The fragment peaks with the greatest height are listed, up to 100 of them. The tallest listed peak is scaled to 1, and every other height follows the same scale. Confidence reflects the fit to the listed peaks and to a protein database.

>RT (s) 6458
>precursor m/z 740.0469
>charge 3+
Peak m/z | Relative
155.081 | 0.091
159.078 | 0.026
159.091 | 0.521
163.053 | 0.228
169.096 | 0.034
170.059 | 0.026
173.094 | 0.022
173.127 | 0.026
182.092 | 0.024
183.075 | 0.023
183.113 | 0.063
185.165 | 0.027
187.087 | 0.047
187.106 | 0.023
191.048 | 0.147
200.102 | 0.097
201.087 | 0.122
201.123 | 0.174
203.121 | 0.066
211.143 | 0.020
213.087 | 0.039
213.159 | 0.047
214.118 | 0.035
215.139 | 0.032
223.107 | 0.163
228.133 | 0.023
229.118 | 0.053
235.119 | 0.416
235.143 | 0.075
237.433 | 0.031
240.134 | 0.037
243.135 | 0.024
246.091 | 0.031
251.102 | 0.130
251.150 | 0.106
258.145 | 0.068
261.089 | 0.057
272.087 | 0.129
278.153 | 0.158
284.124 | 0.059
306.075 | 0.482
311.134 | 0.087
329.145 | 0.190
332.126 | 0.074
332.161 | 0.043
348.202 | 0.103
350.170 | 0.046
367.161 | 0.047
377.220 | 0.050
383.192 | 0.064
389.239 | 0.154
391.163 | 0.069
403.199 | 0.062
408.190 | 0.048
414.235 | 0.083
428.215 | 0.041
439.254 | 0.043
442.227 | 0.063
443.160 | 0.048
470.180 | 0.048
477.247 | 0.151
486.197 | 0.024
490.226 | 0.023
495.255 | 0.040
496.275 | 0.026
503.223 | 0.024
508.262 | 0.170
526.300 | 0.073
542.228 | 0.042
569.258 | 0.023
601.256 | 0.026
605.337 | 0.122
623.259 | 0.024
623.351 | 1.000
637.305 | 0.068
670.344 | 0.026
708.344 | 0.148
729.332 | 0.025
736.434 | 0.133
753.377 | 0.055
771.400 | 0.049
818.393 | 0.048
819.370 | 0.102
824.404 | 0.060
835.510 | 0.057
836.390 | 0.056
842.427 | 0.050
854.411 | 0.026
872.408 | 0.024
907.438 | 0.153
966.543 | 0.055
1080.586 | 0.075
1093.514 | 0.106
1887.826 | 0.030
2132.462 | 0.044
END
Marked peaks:
mz,ion
389.239,y3 +LEK
526.300,y4 +H
623.351,y5 +P
736.434,y6 +I
835.510,y7 +V
966.543,y8 +M
1080.586,y9 +N
191.048,b2 +SC
306.075,b3 +D
258.145,y2-H2O
605.337,y5-H2O
163.053,a2
332.126,CDL internal
332.161,SYV-H2O internal
348.202,IPH internal
350.170,SYV internal
477.247,PHLE internal
Possible sequences:
- SCDLSYVLSAVNMVIPHLEK 90%
Mods: none | Calculated monoisotopic mass: 2217.1174 Da | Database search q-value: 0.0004 | Protein match: Nucleotide sugar dehydrogenase family protein (BG04_3410, A0A0B6ADF6) | Position in protein: 91-110 | Organism: Priestia megaterium | Precursor neutral mass: 2217.119 Da | Residues whose order the peaks leave open: S1-C2, L4-V11, L18-K20

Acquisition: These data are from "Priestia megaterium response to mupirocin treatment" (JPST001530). This one is from Priestia megaterium NBRC 15308 = ATCC 14581. Conditions of this sample: strain: NBRC 15308 (ATCC 14581). Protease for the digest: trypsin. Tandem mass spectra were obtained on Q Exactive.